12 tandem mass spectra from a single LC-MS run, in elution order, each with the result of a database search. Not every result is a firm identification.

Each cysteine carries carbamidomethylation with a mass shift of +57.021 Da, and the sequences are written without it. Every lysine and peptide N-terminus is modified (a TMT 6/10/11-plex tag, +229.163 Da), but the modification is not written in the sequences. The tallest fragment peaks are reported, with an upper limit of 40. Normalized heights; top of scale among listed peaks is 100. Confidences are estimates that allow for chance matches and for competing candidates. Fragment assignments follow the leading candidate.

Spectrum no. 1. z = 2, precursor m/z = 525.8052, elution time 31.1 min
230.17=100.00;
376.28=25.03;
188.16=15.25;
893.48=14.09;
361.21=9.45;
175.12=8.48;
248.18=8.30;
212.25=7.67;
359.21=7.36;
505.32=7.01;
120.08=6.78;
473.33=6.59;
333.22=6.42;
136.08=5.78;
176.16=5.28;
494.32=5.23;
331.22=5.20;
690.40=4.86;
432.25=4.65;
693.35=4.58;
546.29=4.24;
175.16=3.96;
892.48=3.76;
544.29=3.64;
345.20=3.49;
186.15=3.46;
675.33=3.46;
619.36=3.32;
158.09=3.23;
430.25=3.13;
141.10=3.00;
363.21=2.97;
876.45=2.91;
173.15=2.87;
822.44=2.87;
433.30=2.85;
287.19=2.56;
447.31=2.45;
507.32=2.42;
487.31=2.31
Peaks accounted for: no assignments
Peptide call: unidentified

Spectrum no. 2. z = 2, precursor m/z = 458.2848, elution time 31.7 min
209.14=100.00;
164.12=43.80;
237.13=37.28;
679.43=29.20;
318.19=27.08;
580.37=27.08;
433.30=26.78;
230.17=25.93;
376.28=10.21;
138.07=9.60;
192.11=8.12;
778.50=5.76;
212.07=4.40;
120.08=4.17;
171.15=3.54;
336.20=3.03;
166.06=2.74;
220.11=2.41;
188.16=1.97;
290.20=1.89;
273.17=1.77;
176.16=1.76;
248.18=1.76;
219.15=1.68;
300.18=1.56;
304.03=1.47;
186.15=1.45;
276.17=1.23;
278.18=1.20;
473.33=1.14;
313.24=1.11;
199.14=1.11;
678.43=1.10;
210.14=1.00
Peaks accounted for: no assignments
Peptide call: unidentified

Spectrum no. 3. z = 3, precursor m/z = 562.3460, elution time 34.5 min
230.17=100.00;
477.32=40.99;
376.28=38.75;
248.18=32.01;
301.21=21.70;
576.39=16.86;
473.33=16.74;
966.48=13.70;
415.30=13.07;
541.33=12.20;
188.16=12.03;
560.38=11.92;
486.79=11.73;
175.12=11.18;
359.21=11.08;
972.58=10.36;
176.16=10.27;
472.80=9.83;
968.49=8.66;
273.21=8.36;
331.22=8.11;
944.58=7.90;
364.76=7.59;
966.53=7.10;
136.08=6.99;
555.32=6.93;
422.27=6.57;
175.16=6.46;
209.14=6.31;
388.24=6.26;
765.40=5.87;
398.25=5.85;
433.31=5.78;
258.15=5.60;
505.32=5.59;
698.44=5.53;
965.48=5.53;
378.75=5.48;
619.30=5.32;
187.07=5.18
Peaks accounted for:
* 376.28 = y1 +K
* 576.39 = y3 +SL
* 972.58 = b6
* 486.79 = b6²⁺
* 555.32 = b7²⁺ +H
* 944.58 = a6
* 230.17 = intact tag
Peptide call: DTTRRLHSLK - uncertain

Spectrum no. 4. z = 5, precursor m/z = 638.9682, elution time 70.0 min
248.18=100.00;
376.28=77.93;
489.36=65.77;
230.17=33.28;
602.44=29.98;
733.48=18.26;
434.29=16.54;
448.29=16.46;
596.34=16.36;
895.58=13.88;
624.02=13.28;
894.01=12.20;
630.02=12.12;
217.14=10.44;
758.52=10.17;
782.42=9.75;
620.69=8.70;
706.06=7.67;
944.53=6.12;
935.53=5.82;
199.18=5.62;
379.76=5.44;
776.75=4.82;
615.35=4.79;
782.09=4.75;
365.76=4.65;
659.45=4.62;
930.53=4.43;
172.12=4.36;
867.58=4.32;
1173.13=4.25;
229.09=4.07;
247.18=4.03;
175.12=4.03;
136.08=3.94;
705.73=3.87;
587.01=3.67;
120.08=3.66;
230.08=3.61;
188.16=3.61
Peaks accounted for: no assignments
Peptide call: no peptide assigned

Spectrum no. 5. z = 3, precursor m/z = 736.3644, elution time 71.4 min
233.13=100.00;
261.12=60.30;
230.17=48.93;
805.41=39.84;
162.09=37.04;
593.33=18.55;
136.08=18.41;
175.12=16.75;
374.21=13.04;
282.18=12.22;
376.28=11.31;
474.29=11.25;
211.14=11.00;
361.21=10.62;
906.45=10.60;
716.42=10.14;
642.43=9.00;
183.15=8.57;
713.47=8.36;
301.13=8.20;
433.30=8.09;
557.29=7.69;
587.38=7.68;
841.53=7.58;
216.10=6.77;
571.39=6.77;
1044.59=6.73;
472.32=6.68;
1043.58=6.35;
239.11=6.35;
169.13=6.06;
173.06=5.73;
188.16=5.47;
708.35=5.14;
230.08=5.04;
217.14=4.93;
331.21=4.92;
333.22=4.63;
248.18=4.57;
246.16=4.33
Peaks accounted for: no assignments
Peptide call: none found

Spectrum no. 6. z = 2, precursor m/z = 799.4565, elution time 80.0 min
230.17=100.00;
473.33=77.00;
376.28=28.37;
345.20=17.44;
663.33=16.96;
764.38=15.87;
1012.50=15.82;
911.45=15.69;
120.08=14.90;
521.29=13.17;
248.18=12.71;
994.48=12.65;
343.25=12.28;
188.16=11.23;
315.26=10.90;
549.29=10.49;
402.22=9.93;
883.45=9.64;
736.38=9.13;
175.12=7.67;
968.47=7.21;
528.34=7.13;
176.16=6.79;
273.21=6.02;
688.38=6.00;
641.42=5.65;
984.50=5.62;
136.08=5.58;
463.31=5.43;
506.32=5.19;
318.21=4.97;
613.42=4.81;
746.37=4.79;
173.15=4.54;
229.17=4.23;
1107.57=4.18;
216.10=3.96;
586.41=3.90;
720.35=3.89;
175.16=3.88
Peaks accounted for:
* 376.28 = y1 +K
* 343.25 = b1 +I
* 506.32 = b2 +Y
* 315.26 = a1
* 136.08 = immonium Y
* 230.17 = intact tag
Peptide call: IYWSDLSQK - outside chance

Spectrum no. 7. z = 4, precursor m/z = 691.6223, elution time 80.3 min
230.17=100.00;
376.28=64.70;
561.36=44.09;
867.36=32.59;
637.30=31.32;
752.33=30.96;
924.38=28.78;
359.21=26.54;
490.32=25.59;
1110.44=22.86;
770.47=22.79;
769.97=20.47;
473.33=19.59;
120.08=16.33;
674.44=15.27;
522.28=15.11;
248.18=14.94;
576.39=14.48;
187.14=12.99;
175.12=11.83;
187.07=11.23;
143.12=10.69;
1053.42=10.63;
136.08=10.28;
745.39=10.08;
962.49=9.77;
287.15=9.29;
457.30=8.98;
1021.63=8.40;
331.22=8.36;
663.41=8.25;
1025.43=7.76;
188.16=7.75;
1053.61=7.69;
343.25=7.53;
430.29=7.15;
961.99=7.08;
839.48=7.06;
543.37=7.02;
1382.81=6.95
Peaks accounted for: no assignments
Peptide call: no peptide assigned

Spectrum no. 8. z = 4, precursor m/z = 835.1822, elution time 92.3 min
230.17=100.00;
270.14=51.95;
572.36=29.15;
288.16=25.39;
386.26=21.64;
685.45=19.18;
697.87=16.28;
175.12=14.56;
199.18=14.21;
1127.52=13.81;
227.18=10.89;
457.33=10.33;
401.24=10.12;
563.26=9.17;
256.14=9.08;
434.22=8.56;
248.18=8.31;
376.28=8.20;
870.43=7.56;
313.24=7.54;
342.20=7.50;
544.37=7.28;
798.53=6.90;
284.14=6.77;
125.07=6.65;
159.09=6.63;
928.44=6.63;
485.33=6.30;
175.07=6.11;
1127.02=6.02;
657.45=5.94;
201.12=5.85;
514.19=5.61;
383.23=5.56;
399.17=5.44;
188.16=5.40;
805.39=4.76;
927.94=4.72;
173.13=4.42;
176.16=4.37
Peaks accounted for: no assignments
Peptide call: no reliable match

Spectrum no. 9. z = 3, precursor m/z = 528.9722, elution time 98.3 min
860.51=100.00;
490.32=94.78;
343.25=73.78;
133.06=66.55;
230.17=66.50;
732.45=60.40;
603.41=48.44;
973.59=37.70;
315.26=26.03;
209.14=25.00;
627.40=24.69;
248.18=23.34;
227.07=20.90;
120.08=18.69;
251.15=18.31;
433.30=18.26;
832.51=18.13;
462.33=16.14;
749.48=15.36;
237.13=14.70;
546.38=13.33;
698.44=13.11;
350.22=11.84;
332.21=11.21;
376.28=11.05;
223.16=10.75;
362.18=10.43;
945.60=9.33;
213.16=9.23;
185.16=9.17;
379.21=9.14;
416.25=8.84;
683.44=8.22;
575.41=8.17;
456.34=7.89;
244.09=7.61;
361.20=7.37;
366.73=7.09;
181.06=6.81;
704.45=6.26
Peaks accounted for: no assignments
Peptide call: unassigned

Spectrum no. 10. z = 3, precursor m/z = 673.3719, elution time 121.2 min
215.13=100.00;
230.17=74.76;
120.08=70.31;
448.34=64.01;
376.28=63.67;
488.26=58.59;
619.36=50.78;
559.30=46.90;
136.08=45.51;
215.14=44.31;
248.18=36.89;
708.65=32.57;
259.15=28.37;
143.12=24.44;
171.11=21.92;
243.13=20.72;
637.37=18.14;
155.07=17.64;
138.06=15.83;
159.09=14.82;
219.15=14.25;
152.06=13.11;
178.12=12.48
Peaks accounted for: no assignments
Peptide call: unassigned

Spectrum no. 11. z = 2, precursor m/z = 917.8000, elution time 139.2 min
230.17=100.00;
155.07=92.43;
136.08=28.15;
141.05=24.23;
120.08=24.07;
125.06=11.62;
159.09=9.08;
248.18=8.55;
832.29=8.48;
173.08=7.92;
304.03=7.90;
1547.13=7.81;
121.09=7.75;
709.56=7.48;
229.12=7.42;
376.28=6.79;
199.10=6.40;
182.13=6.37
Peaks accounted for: no assignments
Peptide call: none found

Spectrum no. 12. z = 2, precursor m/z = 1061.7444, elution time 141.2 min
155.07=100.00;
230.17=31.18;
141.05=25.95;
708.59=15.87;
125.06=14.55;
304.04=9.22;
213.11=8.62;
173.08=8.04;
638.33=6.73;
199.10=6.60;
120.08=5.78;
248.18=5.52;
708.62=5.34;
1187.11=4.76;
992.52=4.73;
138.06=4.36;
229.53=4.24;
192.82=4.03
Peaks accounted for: no assignments
Peptide call: unidentified

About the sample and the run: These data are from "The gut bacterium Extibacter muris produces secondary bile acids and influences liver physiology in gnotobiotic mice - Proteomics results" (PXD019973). The sample analysed here came from Mus musculus. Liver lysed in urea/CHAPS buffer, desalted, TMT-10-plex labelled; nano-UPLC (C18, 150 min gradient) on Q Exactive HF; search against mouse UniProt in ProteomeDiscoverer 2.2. Experimental condition: material: liver. Digestion: trypsin. The mass spectrometer used for acquisition was Q Exactive HF.